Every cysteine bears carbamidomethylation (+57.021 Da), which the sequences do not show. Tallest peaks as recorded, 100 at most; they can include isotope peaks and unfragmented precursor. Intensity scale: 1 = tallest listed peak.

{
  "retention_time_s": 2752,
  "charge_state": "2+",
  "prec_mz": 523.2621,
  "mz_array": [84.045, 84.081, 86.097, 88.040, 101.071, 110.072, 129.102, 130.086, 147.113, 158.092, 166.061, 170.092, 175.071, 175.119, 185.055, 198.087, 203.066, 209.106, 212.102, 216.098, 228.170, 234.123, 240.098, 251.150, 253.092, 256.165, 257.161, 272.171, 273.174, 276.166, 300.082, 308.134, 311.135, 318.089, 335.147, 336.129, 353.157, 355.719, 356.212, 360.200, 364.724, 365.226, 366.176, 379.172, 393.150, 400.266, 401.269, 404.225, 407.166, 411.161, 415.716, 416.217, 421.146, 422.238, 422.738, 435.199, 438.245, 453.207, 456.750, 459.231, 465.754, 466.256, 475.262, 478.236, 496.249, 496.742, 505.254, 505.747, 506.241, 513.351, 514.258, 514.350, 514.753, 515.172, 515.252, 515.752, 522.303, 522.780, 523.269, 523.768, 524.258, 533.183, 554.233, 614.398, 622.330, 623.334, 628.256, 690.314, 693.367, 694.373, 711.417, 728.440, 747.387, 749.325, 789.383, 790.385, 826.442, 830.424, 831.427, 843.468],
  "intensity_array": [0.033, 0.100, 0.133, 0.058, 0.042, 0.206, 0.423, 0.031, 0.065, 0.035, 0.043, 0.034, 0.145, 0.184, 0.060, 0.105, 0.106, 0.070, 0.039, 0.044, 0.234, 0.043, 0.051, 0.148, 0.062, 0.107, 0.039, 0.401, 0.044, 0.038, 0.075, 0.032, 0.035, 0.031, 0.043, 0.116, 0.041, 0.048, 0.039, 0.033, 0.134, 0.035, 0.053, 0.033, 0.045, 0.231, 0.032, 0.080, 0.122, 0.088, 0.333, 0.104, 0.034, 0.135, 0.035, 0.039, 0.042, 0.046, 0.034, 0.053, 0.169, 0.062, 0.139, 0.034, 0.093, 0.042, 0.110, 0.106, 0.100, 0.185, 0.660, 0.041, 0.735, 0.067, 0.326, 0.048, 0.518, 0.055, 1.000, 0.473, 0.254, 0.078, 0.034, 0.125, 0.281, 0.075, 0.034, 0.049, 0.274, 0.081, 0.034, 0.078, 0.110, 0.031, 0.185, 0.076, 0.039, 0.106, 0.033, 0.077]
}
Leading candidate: QSHAFAAASR
Certainty: secure
Also possible: none found
Elemental formula: C44H68N16O14
Error: -0.4 ppm
Intensity explained: 35%
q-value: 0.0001
What each peak is:
514.753,parent-NH3++
514.258,parent-H2O++
415.716,y8++
515.252,parent-NH3++ isotope
622.330,y6
693.367,y7
110.072,immonium H
175.119,y1
475.262,y5
407.166,b4-NH3
336.129,b3-NH3
830.424,y8
198.087,b2-H2O
416.217,y8++ isotope
694.373,y7 isotope
404.225,y4
623.334,y6 isotope
459.231,y9++
515.752,parent-NH3++ 2nd isotope
216.098,b2
335.147,b3-H2O
101.071,a1
353.157,b3
158.092,y1-NH3
554.233,b5-NH3
84.045,immonium Q-NH3
831.427,y8 isotope

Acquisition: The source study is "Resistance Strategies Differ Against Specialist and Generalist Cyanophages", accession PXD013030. The sample: organism: Synechococcus; treatment: uninfected. Digestion: trypsin. Fragmentation: HCD; instrument: Q Exactive.